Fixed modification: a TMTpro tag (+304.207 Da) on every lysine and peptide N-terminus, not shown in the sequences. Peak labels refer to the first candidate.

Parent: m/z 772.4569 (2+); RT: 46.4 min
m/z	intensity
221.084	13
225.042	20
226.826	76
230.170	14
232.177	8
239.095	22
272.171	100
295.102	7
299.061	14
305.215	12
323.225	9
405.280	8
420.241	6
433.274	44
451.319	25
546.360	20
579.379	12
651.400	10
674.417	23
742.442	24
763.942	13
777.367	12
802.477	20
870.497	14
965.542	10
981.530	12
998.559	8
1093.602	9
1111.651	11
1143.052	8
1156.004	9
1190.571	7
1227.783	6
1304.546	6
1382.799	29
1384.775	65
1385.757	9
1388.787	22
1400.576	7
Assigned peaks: {"y1": 451.319, "y2": 579.379, "y3": 742.442, "y5": 870.497, "y6": 998.559, "y7": 1111.651, "b1": 433.274, "b2": 546.360, "b3": 674.417, "b5": 802.477, "b6": 965.542, "b7": 1093.602, "y6-NH3": 981.530, "a1": 405.280, "parent-NH3++": 763.942, "cleaved tag": 305.215}
Peptide matches:
1. QIQAGYQK (confidence 0.50)
2. QIAQGYQK (confidence 0.20)
3. another sequence or form (confidence 0.30)
Neutral mass: 1542.899 Da

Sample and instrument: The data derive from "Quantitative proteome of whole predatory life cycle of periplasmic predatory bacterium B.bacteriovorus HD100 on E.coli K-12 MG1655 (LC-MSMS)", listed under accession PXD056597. Sample: Bdellovibrio bacteriovorus HD100. The sample: strain: HD100 and K-12 MG1655; material: cell pellet; genotype: wild type; medium: Ca/HEPES buffer. The protease used was trypsin. The mass spectrometer was Orbitrap Fusion Lumos.